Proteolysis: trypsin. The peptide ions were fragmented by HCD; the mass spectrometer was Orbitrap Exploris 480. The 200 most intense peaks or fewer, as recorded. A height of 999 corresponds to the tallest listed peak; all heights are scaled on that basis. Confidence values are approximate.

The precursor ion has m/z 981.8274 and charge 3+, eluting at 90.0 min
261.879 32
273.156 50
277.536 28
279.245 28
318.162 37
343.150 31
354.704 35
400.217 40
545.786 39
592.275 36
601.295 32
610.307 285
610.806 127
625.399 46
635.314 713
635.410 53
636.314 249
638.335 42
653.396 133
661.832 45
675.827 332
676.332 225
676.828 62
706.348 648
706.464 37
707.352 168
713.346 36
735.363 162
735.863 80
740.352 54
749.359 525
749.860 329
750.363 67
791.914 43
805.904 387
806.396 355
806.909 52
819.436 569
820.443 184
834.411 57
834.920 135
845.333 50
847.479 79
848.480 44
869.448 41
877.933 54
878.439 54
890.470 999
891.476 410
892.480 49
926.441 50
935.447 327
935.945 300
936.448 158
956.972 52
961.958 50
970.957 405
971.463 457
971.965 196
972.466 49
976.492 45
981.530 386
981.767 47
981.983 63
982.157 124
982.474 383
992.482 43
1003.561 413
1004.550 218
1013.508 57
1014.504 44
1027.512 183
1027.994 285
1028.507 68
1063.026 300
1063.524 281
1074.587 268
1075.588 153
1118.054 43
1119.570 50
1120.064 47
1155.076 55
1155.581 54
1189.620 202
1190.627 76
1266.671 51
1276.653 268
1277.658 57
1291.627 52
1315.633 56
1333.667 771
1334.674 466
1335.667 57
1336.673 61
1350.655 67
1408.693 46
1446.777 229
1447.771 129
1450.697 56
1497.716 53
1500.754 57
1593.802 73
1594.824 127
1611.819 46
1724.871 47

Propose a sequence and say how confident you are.
KGSPLAVGHGEGEMFLGSDAIALAPFTDR (prob. 99%)

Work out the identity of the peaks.
273.156  b3
318.162  y5++
545.786  b12++
601.295  b13-H2O++
610.307  b13++
610.806  b13++ M+1
625.399  a7
635.314  y5
636.314  y5 M+1
653.396  b7
675.827  b14++
676.332  b14++ M+1
676.828  b14++ M+2
706.348  y6
707.352  y6 M+1
740.352  b15-H2O++
749.359  b15++
749.860  b15++ M+1
750.363  b15++ M+2
805.904  b16++
819.436  y7
820.443  y7 M+1
834.411  b17++
847.479  b9
848.480  b9 M+1
877.933  b18++
878.439  b18++ M+1
890.470  y8
891.476  y8 M+1
892.480  y8 M+2
926.441  b19-H2O++
935.447  b19++
935.945  b19++ M+1
936.448  b19++ M+2
961.958  b20-H2O++
970.957  b20++
971.463  b20++ M+1
971.965  b20++ M+2
972.466  b20++ M+3
1003.561  y9
1027.512  b21++
1063.026  b22++
1063.524  b22++ M+1
1074.587  y10
1075.588  y10 M+1
1119.570  b23++
1120.064  b23++ M+1
1155.076  b24++
1155.581  b24++ M+1
1189.620  y11
1190.627  y11 M+1
1276.653  y12
1277.658  y12 M+1
1333.667  y13
1334.674  y13 M+1
1335.667  y13 M+2
1336.673  y13 M+3
1350.655  b14
1446.777  y14
1447.771  y14 M+1
1497.716  b15
1593.802  y15
1724.871  y16

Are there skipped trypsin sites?
1; cleavage was missed after K1.

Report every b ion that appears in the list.
b3, b7, b9, b12, b13, b14, b15, b16, b17, b18, b19, b20, b21, b22, b23 and b24.

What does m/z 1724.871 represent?
m/z 1724.871 corresponds to y16, i.e. the last 16 residues (MFLGSDAIALAPFTDR), charge 1+.